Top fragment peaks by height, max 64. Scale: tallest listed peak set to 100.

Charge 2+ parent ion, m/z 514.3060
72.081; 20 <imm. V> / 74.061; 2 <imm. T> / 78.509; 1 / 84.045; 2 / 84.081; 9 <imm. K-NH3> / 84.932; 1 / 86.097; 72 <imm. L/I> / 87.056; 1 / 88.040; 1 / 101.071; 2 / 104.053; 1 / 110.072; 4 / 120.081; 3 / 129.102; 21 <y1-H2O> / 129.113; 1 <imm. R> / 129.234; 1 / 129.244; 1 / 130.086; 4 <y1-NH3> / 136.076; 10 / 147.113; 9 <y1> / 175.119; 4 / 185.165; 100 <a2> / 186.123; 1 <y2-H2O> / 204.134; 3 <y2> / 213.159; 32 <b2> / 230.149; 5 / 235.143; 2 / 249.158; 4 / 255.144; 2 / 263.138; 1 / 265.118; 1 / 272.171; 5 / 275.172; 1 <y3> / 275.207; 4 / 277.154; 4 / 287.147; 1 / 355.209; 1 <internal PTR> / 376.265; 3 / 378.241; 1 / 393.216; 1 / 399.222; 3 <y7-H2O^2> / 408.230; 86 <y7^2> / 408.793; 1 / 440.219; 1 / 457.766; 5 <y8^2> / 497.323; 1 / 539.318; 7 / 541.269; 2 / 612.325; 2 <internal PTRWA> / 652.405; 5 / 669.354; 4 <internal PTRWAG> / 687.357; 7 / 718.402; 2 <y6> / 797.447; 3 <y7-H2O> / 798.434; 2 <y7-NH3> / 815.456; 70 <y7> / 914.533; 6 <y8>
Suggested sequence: LVPTRWAGK (confidence 0.99)
Modifications: none
Chemical formula: C48H78N14O11
Share of listed intensity explained: 83%
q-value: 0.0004
Organism: Homo sapiens
Measured neutral mass: 1026.597 Da
Order not fixed by the main ion series: T4-W6

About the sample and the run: Sample origin: Homo sapiens. Recorded for this sample: strain: HEK293; material: cell lysate; extract: GFP-Trap affinity pull-down. Digest: trypsin. MS2 spectra: HCD, acquired on Q Exactive HF-X.